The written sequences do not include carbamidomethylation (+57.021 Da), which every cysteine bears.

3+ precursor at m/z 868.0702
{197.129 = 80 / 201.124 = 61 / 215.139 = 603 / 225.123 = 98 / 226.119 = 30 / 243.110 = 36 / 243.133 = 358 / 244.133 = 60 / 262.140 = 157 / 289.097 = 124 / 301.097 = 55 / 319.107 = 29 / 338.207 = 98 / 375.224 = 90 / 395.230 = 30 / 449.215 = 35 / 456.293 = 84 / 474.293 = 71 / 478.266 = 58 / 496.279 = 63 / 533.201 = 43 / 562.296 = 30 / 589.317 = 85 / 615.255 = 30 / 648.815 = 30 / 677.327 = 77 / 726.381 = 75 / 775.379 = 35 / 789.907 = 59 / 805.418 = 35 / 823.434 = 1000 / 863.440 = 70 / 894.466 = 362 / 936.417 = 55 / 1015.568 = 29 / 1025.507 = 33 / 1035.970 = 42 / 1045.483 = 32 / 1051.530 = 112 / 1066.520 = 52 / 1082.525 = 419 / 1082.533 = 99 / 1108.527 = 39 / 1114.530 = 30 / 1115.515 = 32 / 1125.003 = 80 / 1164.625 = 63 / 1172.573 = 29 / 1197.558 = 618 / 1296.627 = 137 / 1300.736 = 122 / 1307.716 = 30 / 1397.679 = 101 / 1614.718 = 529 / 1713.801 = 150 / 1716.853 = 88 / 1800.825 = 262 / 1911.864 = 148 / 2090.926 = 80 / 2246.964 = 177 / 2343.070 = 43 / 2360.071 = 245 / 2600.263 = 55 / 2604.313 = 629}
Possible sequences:
#1 EILGTCQSVGCTVDGMAPHDVIDK (confidence 99%)
Elemental formula: C107H176N30O39S3; Monoisotopic mass: 2601.1873 Da; Mass error: +0.6 ppm; Explained intensity: 71%; Bond coverage: 17 of 23; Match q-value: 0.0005; Neutral mass: 2601.189 Da
Peaks accounted for: y2 (262.140) | y3 (375.224) | y4 (474.293) | y5 (589.317) | y6 (726.381) | y7 (823.434) | y8 (894.466) | y9 (1025.507) | y10 (1082.533) | y11 (1197.558) | y12 (1296.627) | y12++ (648.815) | y13 (1397.679) | y15 (1614.718) | y16 (1713.801) | y17 (1800.825) | y21 (2246.964) | y22 (2360.071) | b2 (243.133) | y2-H2O (244.133) | y7-H2O (805.418) | y18-NH3 (1911.864) | y22-NH3 (2343.070) | b2-H2O (225.123) | b3-H2O (338.207) | b4-H2O (395.230) | b5-H2O (496.279) | a2 (215.139) | int. TV (201.124) | int. CQ (289.097) | int. GTC-H2O (301.097) | int. GTC (319.107) | int. PHDV (449.215) | int. PHDVI (562.296) | int. PHDVID (677.327)

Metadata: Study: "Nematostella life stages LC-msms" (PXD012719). Sample source (organism): Nematostella vectensis. Proteolytic enzyme: trypsin. Instrument of acquisition: Q Exactive. Fragment peaks have been charge-reduced to 1+ wherever their charge could be determined.